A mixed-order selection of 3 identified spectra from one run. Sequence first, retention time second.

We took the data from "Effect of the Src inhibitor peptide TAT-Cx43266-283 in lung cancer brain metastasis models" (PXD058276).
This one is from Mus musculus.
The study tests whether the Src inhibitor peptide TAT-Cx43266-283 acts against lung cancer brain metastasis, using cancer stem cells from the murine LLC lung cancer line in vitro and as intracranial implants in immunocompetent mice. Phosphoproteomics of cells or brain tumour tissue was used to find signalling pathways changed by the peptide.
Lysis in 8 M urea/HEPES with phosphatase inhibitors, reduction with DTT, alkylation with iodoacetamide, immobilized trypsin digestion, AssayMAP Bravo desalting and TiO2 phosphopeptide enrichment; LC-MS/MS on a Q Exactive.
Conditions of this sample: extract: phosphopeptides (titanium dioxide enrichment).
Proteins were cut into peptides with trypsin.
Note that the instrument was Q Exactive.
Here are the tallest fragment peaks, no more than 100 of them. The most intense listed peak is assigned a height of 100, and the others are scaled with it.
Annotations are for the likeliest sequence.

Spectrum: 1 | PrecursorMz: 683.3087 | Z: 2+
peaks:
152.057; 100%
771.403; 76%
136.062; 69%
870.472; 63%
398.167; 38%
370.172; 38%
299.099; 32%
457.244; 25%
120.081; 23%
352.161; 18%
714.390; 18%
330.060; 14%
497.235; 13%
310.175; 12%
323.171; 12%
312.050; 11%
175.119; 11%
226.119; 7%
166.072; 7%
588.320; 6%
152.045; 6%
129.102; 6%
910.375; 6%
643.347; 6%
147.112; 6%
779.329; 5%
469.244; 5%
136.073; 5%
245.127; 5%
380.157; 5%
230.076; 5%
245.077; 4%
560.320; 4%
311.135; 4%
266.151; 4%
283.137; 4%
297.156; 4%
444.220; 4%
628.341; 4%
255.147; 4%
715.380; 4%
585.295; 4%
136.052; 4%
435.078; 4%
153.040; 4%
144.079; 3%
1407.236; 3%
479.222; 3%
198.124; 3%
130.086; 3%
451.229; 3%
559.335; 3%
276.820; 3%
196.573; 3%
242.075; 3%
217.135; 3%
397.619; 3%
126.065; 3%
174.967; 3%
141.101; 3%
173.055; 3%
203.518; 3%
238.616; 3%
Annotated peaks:
* 147.112 = y1 +K
* 310.175 = y2 +Y
* 457.244 = y3 +F
* 643.347 = y5 +SV
* 771.403 = y7 +GA
* 870.472 = y8 +V
* 173.055 = b2 +DG
* 230.076 = b3 +G
* 129.102 = y1-H2O
* 130.086 = y1-NH3
* 299.099 = b4-H3PO4
* 398.167 = b5-H3PO4
* 497.235 = b6-H3PO4
* 120.081 = imm F
* 136.073 = imm Y
Potential peptides:
1. DGGS[Phospho]VVGASVFYK (firm, 99%)
Retention time: 58.3 min

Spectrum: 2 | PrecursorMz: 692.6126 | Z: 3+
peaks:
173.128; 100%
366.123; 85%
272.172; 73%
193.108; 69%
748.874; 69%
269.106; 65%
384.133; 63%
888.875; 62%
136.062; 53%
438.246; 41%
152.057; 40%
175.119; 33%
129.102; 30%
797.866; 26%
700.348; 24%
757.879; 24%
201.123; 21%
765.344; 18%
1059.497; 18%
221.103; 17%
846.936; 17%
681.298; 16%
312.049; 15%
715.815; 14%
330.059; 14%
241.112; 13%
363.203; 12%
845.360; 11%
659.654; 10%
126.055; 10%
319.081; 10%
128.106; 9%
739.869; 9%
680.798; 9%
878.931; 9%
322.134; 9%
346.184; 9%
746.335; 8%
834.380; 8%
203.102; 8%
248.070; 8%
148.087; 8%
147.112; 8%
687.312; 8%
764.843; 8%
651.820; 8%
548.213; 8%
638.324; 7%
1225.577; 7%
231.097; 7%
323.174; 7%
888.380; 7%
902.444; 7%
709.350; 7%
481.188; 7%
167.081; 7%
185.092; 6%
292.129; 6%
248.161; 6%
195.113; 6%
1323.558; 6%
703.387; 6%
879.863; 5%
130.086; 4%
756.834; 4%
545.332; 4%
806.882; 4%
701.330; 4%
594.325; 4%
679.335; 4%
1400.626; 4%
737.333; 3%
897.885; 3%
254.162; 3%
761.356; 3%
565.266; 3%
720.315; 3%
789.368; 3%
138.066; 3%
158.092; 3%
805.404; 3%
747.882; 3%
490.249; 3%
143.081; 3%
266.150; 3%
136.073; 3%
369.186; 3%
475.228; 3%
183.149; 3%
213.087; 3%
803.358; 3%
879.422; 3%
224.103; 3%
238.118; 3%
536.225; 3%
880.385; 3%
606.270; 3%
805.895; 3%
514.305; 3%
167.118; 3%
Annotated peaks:
* 175.119 = y1 +R
* 272.172 = y2 +P
* 536.225 = y4 +PS[Phospho]
* 269.106 = b2 +HM
* 384.133 = b3 +D
* 481.188 = b4 +P
* 746.335 = b7 +PPA
* 687.312 = b12^2
* 158.092 = y1-NH3
* 254.162 = y2-H2O
* 438.246 = y4-H3PO4
* 761.356 = y6-H3PO4
* 1400.626 = y12-H3PO4
* 797.866 = y14-H3PO4^2
* 366.123 = b3-H2O
* 241.112 = a2
* 266.150 = internal-PPA
* 363.203 = internal-PPPA
Potential peptides:
1. HMDPPPAPMQDRS[Phospho]PS[Phospho]PR (firm, 99%)
Retention time: 36.9 min

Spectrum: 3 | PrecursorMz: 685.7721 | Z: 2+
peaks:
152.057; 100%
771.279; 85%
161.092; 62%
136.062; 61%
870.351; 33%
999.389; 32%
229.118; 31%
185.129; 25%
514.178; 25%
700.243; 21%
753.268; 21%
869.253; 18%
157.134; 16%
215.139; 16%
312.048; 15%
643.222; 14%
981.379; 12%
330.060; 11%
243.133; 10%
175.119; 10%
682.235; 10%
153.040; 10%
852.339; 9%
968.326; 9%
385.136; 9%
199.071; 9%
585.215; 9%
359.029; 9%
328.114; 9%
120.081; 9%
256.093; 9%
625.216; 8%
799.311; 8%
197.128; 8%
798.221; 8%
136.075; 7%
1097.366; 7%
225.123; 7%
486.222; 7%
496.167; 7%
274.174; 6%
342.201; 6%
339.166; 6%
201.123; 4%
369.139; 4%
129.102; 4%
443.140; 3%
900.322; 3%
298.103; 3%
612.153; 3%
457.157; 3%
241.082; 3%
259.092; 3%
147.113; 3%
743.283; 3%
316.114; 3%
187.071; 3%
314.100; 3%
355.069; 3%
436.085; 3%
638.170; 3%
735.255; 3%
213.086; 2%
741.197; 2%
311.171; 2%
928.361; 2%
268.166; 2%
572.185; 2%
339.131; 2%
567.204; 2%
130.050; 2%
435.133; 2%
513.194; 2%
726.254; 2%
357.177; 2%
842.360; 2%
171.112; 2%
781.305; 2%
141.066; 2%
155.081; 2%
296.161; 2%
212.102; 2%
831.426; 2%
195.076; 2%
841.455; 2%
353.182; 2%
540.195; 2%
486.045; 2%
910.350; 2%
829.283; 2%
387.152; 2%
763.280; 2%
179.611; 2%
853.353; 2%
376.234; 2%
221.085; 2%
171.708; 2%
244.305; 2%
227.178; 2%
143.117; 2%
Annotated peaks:
* 161.092 = y2 +AA
* 274.174 = y3 +L
* 187.071 = b2 +AD
* 612.153 = b5 +S[Phospho]EE
* 741.197 = b6 +E
* 798.221 = b7 +G
* 869.253 = b8 +A
* 968.326 = b9 +V
* 1097.366 = b10 +E
* 256.093 = b3-H3PO4
* 385.136 = b4-H3PO4
* 514.178 = b5-H3PO4
* 643.222 = b6-H3PO4
* 700.243 = b7-H3PO4
* 771.279 = b8-H3PO4
* 870.351 = b9-H3PO4
* 999.389 = b10-H3PO4
* 298.103 = internal-EEG-H2O
* 316.114 = internal-EEG
* 342.201 = internal-VEL
* 357.177 = internal-EGAV
* 387.152 = internal-EEGA
Potential peptides:
1. ADS[Phospho]EEEGAVELAA (firm, 99%)
Retention time: 58.7 min